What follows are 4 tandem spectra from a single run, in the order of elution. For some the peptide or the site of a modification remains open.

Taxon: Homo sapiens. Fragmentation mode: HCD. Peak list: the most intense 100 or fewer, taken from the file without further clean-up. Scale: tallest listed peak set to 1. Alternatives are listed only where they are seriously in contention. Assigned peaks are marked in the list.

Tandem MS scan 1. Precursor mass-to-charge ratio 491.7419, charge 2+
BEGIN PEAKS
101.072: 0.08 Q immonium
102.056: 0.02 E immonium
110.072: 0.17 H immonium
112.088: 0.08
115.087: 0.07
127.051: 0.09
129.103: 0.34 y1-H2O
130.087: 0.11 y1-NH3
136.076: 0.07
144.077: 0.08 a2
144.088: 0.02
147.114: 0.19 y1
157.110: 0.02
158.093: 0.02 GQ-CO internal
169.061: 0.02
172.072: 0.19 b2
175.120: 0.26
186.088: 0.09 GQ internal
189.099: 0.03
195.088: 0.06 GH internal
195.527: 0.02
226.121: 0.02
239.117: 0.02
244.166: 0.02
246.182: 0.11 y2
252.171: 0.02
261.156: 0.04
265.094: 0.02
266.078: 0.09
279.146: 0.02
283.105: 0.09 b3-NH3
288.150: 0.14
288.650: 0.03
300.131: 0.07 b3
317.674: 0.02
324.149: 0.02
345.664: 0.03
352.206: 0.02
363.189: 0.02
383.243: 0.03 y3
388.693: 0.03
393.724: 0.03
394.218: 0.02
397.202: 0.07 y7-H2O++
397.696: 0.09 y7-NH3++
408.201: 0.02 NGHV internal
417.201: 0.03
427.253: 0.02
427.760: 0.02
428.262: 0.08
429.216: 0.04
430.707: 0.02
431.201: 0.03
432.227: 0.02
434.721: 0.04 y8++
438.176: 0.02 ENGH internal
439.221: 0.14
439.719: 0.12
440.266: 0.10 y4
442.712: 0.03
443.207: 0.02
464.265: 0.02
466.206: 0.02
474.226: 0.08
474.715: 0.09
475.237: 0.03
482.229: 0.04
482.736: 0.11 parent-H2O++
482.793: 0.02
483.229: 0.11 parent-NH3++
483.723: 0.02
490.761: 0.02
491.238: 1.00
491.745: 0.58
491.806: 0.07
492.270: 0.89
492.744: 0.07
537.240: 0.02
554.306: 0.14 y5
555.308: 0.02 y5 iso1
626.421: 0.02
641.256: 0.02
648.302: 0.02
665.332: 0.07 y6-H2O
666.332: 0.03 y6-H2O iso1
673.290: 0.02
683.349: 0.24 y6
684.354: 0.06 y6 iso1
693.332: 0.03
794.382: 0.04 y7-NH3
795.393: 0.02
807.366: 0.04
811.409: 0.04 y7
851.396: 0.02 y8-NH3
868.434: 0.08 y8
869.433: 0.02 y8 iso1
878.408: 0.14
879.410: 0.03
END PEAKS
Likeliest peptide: NGQENGHVK, high

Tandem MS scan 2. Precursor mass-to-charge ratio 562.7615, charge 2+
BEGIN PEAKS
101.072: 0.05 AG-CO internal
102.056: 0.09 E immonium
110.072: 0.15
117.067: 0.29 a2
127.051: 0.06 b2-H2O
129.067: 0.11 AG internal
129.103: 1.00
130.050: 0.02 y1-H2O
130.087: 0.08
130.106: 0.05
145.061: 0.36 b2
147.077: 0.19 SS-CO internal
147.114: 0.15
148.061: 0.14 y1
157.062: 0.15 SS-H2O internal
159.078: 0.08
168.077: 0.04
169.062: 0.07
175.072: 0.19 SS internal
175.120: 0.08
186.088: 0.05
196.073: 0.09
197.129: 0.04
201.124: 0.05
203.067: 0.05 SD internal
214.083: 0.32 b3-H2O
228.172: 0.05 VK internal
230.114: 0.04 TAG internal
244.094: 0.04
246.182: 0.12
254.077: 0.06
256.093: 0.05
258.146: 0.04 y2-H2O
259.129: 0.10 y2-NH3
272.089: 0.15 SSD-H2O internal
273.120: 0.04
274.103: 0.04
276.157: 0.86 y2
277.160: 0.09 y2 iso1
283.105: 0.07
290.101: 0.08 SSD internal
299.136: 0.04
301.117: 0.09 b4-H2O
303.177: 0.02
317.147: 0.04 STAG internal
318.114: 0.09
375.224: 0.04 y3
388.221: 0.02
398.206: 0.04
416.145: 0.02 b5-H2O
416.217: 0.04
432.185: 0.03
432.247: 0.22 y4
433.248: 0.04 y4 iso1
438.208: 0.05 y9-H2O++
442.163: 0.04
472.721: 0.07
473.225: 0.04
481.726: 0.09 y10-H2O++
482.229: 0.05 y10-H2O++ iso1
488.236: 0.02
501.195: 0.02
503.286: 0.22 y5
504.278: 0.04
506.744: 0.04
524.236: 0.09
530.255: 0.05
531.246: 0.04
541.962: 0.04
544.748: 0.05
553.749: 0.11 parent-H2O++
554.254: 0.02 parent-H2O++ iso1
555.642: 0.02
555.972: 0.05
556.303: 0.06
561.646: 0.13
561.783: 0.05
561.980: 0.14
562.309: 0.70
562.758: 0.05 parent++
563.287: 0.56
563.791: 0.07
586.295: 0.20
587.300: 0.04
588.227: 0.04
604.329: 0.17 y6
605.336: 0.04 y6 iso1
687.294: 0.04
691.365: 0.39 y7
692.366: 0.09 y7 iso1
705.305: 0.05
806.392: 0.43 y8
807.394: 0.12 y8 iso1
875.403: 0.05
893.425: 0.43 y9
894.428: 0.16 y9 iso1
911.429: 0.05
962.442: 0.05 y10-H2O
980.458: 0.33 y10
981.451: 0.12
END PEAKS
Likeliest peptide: GSSSDSTAGVKE, high

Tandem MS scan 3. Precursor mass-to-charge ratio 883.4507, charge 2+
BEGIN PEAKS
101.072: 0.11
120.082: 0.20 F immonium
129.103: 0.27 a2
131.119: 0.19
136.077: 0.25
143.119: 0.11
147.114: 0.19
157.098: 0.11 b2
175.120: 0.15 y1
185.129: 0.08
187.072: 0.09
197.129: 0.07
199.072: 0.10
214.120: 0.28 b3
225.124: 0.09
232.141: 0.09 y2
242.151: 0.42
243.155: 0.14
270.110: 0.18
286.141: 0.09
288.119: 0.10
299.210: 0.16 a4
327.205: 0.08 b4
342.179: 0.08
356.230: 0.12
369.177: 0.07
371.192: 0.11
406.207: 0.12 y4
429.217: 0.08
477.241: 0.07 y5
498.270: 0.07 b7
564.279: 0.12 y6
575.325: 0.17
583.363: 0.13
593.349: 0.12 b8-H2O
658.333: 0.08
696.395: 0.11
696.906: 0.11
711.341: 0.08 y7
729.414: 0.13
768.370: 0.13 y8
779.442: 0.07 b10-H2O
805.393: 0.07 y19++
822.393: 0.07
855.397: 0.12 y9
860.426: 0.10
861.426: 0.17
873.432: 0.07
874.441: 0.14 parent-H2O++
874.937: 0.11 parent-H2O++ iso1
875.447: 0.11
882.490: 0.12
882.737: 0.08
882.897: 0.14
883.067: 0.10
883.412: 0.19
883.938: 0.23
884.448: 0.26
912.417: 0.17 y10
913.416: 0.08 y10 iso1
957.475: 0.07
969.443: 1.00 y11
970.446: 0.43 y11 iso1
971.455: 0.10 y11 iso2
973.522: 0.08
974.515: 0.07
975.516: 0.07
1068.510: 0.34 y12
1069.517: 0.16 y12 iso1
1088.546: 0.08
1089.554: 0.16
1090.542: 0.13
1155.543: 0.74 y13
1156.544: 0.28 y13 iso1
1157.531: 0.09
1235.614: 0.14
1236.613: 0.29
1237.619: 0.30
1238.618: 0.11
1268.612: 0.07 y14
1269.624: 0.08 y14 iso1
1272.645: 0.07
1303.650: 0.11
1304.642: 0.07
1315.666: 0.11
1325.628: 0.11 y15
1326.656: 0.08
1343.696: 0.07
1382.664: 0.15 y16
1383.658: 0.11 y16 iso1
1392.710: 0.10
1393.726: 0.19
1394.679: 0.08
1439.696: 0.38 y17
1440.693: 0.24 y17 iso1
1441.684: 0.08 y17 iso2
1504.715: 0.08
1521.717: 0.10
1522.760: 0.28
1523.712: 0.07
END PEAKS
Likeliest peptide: GVGLGGGLSVGGSGFSASSGR, high

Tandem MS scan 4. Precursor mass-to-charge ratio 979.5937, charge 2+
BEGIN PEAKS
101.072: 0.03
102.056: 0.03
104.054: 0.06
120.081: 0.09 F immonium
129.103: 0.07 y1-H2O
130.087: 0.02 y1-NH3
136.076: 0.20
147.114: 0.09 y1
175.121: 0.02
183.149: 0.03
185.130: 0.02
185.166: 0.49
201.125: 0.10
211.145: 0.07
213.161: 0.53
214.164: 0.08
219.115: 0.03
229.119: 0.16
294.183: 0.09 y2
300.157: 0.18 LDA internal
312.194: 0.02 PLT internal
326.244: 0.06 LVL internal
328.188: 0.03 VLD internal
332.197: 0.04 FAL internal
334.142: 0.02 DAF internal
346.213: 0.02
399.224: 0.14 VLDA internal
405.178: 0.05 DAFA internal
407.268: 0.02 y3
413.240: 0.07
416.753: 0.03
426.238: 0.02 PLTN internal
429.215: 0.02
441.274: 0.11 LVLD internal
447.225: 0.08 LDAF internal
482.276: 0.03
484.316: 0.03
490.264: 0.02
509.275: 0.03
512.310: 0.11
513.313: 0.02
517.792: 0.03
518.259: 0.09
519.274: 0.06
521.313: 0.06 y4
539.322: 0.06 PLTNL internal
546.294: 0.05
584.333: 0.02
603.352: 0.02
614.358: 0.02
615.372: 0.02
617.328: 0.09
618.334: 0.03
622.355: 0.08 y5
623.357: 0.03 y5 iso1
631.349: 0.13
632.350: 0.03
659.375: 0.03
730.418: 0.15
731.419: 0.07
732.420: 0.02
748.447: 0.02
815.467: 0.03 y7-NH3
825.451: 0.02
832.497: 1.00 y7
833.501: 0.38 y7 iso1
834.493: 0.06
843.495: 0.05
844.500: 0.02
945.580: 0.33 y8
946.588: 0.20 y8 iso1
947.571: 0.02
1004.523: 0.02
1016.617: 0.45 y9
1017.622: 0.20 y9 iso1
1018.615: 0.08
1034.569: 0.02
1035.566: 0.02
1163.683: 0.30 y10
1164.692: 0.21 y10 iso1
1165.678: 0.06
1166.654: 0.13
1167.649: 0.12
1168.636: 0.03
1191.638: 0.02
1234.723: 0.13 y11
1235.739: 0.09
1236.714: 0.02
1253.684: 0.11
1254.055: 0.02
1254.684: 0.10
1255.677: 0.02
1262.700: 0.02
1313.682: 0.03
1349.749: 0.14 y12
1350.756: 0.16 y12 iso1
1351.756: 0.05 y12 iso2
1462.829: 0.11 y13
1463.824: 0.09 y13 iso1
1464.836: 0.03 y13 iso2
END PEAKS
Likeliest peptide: (+42.01)-IKLVLDAFALPLTNLFK, low; alternatively IK(+42.01)LVLDAFALPLTNLFK, low
Positional isomers that this scan does not fully resolve.